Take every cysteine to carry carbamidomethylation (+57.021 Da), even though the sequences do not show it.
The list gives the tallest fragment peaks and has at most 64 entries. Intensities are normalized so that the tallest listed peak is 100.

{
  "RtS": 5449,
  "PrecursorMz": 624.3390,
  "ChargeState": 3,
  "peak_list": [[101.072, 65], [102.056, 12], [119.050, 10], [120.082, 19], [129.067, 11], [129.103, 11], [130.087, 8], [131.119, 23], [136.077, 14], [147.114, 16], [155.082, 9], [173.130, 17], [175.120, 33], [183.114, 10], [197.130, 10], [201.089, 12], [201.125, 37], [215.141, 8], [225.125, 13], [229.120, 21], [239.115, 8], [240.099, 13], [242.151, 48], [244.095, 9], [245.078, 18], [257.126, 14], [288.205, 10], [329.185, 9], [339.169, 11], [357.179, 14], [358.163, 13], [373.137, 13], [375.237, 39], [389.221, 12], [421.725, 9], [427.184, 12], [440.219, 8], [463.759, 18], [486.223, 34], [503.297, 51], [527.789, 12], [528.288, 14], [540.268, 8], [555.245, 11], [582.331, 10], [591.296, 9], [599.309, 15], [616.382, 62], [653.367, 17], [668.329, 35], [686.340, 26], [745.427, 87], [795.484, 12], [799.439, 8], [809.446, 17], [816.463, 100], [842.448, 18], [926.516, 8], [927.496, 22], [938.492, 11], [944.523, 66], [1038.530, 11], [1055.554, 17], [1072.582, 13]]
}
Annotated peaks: 175.120 y1, 288.205 y2, 375.237 y3, 503.297 y4, 616.382 y5, 745.427 y6, 816.463 y7, 944.523 y8, 1072.582 y9, 242.151 b2, 357.179 b3, 486.223 b4, 599.309 b5, 686.340 b6, 799.439 y7-NH3, 926.516 y8-H2O, 463.759 y8-H2O(2+), 527.789 y9-H2O(2+), 225.125 b2-NH3, 339.169 b3-H2O, 668.329 b6-H2O, 329.185 a3, 173.130 IS-CO internal, 183.114 IS-H2O internal, 201.089 AE internal, 201.125 IS internal, 244.095 QD internal, 245.078 DE internal, 257.126 QQ internal, 358.163 DEI internal, 373.137 QDE internal, 101.072 imm Q, 102.056 imm E, 528.288 y9-H2O(2+) 13C
Ranking:
- LQDEISLQQAELQSLR | very high, 99%
Chemical formula: C79H135N23O29 | Calculated monoisotopic mass: 1869.9796 Da | Precursor error: +8.3 ppm | Source protein: BICD family-like cargo adapter 2 (BICDL2, A1A5D9) | Position in protein: 366-381 | Measured neutral mass: 1869.995 Da | Stretches of unproven order: L1-Q2

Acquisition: Source species: Homo sapiens. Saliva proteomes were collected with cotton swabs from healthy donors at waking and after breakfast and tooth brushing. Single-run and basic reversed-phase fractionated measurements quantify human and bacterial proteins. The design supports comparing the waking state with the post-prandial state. The sample: material: saliva; clinical group: healthy; fraction: 3. The proteins had been digested by trypsin. Peptides were fragmented with HCD.